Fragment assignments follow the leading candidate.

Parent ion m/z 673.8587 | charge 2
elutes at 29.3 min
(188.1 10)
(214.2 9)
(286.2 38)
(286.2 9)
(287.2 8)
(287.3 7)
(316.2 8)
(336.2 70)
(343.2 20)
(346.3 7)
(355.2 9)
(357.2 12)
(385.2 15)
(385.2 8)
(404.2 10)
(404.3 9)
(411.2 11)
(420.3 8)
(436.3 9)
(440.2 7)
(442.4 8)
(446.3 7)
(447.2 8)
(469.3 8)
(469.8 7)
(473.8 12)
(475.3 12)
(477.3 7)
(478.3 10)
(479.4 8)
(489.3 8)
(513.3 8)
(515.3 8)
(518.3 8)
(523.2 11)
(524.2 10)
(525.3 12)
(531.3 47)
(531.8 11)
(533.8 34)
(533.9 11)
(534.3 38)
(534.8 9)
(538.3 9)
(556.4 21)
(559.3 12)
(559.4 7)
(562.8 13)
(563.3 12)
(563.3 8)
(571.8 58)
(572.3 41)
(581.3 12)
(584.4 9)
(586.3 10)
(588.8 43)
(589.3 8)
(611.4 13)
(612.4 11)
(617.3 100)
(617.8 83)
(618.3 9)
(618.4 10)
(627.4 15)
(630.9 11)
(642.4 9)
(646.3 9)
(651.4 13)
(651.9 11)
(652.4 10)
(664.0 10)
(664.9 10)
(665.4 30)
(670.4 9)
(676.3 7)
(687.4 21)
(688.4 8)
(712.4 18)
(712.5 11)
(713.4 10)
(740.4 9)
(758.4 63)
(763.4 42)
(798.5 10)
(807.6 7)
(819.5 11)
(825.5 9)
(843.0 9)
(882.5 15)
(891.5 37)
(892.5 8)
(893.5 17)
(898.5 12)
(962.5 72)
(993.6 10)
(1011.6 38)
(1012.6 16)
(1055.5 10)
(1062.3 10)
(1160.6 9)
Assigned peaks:
  286.2 b3
  336.2 y2
  357.2 a4
  385.2 b4
  446.3 y7^2
  447.2 y3-H2O
  531.3 y9^2
  571.8 b11^2
  584.4 b6
  588.8 y10^2
  617.3 y11^2
  664.9 precursor-H2O^2
  712.4 b7
  763.4 y6
  807.6 b8-H2O
  825.5 b8
  882.5 b9
  891.5 y7
  892.5 y7 iso1
  962.5 y8
  993.6 b10-H2O
  1011.6 b10
  1012.6 b10 iso1
Candidates, best first:
  IGDVAKKLGEMW (prob. 99%)
Error: -2.6 ppm | Matched intensity: 41% | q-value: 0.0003 | Measured neutral mass: 1345.703 Da | Cleavage: one end was not made by the enzyme

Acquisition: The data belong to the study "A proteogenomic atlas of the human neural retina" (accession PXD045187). The sample is from Homo sapiens. Sample details: material: neural retina; clinical group: healthy (no visual impairment). Digestion: chymotrypsin. Source instrument: timsTOF Pro 2. The fragment scans are low resolution (about ±0.5 m/z).